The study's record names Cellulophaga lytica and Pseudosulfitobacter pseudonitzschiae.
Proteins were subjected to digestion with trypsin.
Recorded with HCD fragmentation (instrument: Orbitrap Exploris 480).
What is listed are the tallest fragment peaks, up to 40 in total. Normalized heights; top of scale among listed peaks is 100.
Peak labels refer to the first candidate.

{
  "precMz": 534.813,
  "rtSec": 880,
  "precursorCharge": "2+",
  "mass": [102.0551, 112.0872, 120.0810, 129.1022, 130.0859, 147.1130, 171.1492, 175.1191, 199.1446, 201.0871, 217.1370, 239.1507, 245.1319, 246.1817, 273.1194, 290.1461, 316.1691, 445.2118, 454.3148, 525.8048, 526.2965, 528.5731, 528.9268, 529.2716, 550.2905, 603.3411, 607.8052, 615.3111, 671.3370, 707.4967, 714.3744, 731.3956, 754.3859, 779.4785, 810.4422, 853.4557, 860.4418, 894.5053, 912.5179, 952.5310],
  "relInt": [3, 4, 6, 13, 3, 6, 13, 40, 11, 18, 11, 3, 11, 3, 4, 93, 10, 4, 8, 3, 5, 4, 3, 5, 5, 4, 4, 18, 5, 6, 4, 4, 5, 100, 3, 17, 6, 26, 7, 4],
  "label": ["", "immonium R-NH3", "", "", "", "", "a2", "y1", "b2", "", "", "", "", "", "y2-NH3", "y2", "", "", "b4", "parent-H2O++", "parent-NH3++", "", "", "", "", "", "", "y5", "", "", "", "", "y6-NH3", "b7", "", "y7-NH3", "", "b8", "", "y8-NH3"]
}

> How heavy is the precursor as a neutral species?
By the relation M = (m/z − 1.00728) × 2, M is 1067.611 Da.

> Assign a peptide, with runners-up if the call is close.
VVVRPLDDR
Conf.: near certain

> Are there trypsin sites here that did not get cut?
Missed sites: 0.

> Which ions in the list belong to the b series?
b2, b4, b7 and b8.